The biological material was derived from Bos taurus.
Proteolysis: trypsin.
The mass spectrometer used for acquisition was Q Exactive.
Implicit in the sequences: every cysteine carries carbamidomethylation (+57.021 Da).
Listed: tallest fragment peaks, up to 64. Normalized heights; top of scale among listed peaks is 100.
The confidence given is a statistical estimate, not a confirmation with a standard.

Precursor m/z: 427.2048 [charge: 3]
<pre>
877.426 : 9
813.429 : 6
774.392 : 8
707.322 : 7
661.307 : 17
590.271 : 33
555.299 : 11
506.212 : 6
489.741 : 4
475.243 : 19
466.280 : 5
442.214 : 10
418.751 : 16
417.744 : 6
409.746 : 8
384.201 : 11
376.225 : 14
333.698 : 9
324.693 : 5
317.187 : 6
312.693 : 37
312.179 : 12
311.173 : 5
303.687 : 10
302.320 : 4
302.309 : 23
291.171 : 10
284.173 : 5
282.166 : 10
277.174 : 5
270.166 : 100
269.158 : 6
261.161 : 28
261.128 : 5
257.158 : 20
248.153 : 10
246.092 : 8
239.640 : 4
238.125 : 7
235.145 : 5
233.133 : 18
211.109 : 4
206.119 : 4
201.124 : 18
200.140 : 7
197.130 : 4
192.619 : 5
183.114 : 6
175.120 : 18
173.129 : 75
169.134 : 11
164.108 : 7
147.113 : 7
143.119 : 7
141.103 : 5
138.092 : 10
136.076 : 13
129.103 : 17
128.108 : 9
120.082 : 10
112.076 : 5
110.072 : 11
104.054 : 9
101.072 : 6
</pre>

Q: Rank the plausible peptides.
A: M[Oxidation]IMNLADYHR
Confidence: very likely, 90%
Next best: MIM[Oxidation]NLADYHR (long shot, 5%)

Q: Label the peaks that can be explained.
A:
* 590.271 = y4
* 475.243 = y3
* 233.133 = a2
* 175.120 = y1
* 661.307 = y5
* 136.076 = imm Y
* 312.179 = y2
* 110.072 = imm H
* 555.299 = b5-CH4SO
* 442.214 = b4-CH4SO
* 104.054 = imm M
* 774.392 = y6
* 238.125 = y3^2
* 506.212 = b4
* 261.128 = b2
* 197.130 = b2-CH4SO